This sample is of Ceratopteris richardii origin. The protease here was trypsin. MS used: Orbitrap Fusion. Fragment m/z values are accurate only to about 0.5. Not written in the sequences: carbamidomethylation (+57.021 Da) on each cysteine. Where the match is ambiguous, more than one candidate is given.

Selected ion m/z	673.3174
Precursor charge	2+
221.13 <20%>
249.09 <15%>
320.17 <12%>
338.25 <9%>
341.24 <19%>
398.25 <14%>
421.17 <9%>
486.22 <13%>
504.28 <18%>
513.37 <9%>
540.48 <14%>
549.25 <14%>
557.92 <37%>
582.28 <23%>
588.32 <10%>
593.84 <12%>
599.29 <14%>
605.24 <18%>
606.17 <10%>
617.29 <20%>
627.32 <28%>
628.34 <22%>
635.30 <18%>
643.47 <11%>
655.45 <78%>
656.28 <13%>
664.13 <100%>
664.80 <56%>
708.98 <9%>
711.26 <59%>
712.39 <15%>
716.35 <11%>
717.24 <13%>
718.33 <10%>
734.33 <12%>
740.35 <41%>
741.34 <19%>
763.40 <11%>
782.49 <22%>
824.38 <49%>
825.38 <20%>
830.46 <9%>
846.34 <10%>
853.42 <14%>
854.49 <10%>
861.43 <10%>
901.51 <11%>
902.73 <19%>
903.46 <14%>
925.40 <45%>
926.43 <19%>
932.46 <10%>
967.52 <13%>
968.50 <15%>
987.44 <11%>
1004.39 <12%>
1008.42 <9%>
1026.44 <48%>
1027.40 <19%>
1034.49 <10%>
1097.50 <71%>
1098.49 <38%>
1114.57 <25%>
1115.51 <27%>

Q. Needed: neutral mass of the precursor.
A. Multiplying (m/z − 1.00728) by 2 gives a neutral mass of 1344.620 Da.

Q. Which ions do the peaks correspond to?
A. 664.13 parent-H2O^2 | 1097.50 y9 | 711.26 y5 | 824.38 y6 | 1026.44 y8 | 925.40 y7 | 1098.49 y9 M+1 | 582.28 y4 | 221.13 a2 | 825.38 y6 M+1 | 617.29 b6-H2O | 926.43 y7 M+1 | 1027.40 y8 M+1 | 504.28 b5-H2O | 635.30 b6 | 712.39 y5 M+1 | 249.09 b2 | 549.25 y9^2 | 320.17 b3 | 861.43 b8-H2O | 338.25 y2 | 421.17 b4 | 1008.42 b9

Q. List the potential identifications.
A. TFATTLEDEYR
Match confidence: 99%

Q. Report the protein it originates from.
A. Ketol-acid reductoisomerase, chloroplastic (KP509_24G016100, A0A8T2RVR6), residues 308 to 318 (other genes whose proteins hold it: 1).

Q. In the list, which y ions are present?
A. y2, y4, y5, y6, y7, y8 and y9.

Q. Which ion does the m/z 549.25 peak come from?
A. m/z 549.25 = y9^2; the last 9 residues (ATTLEDEYR), charge 2+.

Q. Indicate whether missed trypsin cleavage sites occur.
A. No, none.